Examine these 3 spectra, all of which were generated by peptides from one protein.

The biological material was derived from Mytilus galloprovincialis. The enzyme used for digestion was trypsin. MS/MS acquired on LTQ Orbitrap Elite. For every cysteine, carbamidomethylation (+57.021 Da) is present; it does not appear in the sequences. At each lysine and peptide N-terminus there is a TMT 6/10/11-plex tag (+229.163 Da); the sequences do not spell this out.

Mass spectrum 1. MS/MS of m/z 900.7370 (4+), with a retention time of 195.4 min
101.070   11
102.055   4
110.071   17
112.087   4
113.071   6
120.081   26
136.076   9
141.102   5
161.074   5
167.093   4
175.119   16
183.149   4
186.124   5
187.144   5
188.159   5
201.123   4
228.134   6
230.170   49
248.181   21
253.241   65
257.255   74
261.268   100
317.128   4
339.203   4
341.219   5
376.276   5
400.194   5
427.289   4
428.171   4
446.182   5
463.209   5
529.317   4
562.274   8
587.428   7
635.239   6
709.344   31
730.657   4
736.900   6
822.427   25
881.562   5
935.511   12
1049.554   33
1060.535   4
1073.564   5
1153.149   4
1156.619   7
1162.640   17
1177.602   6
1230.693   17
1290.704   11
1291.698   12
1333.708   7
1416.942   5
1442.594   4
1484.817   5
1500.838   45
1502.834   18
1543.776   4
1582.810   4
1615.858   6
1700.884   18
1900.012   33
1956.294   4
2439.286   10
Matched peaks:
  101.070 imm Q
  112.087 imm R-17
  120.081 imm F
  175.119 y1
  230.170 tag ion
  339.203 internal PIQ
  341.219 internal LNL
  400.194 internal DQR
  446.182 y3-17
  463.209 y3
  562.274 y4
  587.428 b1
  709.344 y5
  736.900 b8^2
  822.427 y6
  881.562 b3
  935.511 y7
  1049.554 y8
  1162.640 y9
  1230.693 b6
  1290.704 y10
  1291.698 y10 13C
  1500.838 y12
  1615.858 y13
  1900.012 y15
Top candidate: KFFFSDQNIDQRDPIQLNLLFVQCR
Match confidence: confident, 99%
Also possible: n/a

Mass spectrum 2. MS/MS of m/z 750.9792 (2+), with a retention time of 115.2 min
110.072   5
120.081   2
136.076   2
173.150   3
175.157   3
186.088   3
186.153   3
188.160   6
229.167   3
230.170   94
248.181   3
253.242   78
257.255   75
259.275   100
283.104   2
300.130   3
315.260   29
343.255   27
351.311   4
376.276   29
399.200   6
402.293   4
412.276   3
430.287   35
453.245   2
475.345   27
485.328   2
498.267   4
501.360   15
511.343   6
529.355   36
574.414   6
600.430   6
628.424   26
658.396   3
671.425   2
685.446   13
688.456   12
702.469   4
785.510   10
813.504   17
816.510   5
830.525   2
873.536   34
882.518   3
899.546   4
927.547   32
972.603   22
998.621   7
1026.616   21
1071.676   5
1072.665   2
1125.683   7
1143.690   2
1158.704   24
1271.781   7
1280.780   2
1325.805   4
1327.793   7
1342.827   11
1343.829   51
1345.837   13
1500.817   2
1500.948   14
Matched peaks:
  186.088 internal GQ
  230.170 tag ion
  300.130 internal GQN
  315.260 a1
  343.255 b1
  376.276 y1
  399.200 internal VGQN
  402.293 a2
  412.276 b2-18
  430.287 b2
  475.345 y2
  501.360 a3
  511.343 b3-18
  529.355 b3
  574.414 y3
  600.430 a4
  628.424 b4
  671.425 y4-17
  685.446 b5
  688.456 y4
  785.510 a6
  813.504 b6
  816.510 y5
  873.536 y6
  899.546 a7
  927.547 b7
  972.603 y7
  998.621 a8
  1026.616 b8
  1071.676 y8
  1125.683 b9
  1158.704 y9
  1500.948 prec
Top candidate: ISVVGQNVVK
Match confidence: confident, 99%
Also possible: n/a

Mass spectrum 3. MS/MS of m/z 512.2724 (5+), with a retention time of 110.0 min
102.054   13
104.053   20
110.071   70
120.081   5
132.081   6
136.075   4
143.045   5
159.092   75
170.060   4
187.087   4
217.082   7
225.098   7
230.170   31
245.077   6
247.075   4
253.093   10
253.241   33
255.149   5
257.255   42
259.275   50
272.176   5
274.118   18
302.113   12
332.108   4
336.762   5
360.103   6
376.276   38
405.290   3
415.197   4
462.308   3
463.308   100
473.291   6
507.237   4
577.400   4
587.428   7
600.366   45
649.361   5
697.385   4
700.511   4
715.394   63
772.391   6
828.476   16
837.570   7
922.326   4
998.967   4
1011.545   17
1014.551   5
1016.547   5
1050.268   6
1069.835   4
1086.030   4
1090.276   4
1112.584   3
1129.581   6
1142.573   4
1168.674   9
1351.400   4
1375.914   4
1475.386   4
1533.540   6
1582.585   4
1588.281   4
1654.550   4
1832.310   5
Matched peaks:
  102.054 imm E
  104.053 imm M
  110.071 imm H
  159.092 imm W
  217.082 internal TD
  225.098 internal HS
  230.170 tag ion
  245.077 internal DE
  247.075 internal MD
  253.093 internal DH
  274.118 internal DW-28
  302.113 internal DW
  332.108 internal TDD
  360.103 internal DDE
  376.276 y1
  415.197 internal DWL
  463.308 y2
  587.428 b1
  600.366 y3
  649.361 b7^2
  697.385 y4-18
  700.511 b2
  715.394 y4
  772.391 b9^2
  828.476 y5
  837.570 b3
  1014.551 y6
  1129.581 y7
  1168.674 b6
Top candidate: KLHTDDEMDWLDHSK
Match confidence: confident, 99%
Also possible: n/a

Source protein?
Talin (MGAL_10B081162, A0A8B6F0P5).